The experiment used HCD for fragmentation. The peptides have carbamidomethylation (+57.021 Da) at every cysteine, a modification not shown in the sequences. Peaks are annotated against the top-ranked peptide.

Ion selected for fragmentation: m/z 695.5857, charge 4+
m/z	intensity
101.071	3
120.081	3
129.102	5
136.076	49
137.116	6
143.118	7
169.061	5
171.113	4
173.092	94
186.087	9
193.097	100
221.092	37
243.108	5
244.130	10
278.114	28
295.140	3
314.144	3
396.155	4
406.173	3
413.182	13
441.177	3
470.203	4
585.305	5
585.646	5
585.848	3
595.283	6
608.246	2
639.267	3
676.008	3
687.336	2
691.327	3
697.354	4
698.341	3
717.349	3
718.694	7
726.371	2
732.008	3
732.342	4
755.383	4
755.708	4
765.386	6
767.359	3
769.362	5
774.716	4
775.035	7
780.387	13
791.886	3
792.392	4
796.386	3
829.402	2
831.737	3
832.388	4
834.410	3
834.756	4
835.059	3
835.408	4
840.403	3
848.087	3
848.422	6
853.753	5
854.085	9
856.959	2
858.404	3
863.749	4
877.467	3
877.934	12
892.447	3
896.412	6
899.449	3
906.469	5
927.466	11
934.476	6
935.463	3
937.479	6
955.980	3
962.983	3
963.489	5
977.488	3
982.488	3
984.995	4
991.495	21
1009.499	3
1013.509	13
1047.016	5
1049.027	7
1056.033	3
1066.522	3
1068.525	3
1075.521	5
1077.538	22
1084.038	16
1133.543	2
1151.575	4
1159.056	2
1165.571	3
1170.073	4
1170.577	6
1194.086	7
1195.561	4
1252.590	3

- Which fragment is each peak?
  173.092 y2, 244.130 y3, 639.267 y6, 767.359 y7, 937.479 y9, 726.371 y14(2+), 834.410 y16(2+), 877.934 y17(2+), 934.476 y18(2+), 984.995 y19(2+), 1013.509 y20(2+), 676.008 y20(3+), 1049.027 y21(2+), 1077.538 y22(2+), 718.694 y22(3+), 1170.073 y24(2+), 780.387 y24(3+), 853.753 y26(3+), 221.092 b2, 278.114 b3, 441.177 b4, 1068.525 y22-H2O(2+), 608.246 b6-H2O, 193.097 a2, 413.182 a4, 691.327 prec-NH3(4+), 143.118 internal-LG-CO, 171.113 internal-LG, 186.087 internal-GQ, 243.108 internal-GQG, 314.144 internal-GQGA, 406.173 internal-GYGQ, 101.071 imm. Q, 136.076 imm. Y, 854.085 y26(3+) 13C, 1170.577 y24(2+) 13C

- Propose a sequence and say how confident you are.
  1. GYGYGQGAGTLSTDKGESLGIKHEEAPG (confident, 99%)

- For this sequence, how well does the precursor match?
  m/z calculated: 695.5847. Resulting error: +1.4 ppm.